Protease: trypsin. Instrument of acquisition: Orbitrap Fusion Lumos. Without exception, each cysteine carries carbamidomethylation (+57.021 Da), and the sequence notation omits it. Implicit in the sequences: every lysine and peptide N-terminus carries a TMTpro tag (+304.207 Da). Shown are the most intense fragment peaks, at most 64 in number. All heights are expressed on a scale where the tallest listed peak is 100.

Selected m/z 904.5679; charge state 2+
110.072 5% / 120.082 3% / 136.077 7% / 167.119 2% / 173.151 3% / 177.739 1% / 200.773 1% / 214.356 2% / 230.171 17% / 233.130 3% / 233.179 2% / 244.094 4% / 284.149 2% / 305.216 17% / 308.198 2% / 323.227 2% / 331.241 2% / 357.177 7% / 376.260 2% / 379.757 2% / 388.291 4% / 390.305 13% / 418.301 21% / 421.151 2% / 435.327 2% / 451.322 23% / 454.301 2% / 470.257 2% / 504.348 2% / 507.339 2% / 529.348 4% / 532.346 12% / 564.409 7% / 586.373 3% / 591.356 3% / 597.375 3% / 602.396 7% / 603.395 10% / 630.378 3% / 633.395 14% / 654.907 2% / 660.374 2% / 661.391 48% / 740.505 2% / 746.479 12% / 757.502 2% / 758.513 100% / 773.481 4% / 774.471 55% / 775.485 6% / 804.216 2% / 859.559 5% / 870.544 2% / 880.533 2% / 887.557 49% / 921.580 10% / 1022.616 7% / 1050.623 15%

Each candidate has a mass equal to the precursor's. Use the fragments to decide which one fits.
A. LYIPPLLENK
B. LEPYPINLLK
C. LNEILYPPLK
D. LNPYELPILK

Select C (LNEILYPPLK). Count of matched b and y ions: 2 for A, 3 for B, 10 for C and 4 for D.

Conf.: 0.99
Explained peaks: [(136.077, "imm Y"), (244.094, "internal NE"), (305.216, "cleaved tag"), (308.198, "internal PPL"), (357.177, "internal NEI"), (390.305, "a1"), (418.301, "b1"), (451.322, "y1"), (504.348, "a2"), (532.346, "b2"), (564.409, "y2"), (633.395, "a3"), (661.391, "b3"), (740.505, "y4-H2O"), (746.479, "a4"), (758.513, "y4"), (774.471, "b4"), (859.559, "a5"), (887.557, "b5"), (921.580, "y5"), (1050.623, "b6")]